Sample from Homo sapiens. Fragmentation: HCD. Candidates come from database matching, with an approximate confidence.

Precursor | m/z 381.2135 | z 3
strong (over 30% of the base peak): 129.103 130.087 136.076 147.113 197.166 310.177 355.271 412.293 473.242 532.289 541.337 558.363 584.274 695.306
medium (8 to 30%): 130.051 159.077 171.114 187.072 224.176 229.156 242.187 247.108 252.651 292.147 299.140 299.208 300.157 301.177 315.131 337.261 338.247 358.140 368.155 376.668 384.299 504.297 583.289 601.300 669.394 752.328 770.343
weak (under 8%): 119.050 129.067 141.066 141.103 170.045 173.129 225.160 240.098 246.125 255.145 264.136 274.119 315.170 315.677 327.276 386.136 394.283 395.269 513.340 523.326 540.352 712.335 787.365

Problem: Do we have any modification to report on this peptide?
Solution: No modifications to list.

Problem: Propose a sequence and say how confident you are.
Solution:
1. KLLGEQYYK: very high, 99%

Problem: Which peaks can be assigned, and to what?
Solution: y1-H2O+ (129.103), y1-NH3+ (130.087), imm Y (136.076), y1+ (147.113), internal-GE-CO (159.077), internal-LG (171.114), internal-GE (187.072), b2-H2O+ (224.176), b2-NH3+ (225.160), b2+ (242.187), internal-LGE (300.157), y2+ (310.177), internal-GEQ (315.131), a3+ (327.276), b3-H2O+ (337.261), b3-NH3+ (338.247), b3+ (355.271), a4+ (384.299), b4-H2O+ (394.283), b4-NH3+ (395.269), b4+ (412.293), y3+ (473.242), a5+ (513.340), b5-H2O+ (523.326), b5+ (541.337), y4-H2O+ (583.289), y4-NH3+ (584.274), y4+ (601.300), b6+ (669.394), y5-H2O+ (712.335), y6-NH3+ (770.343), y6+ (787.365)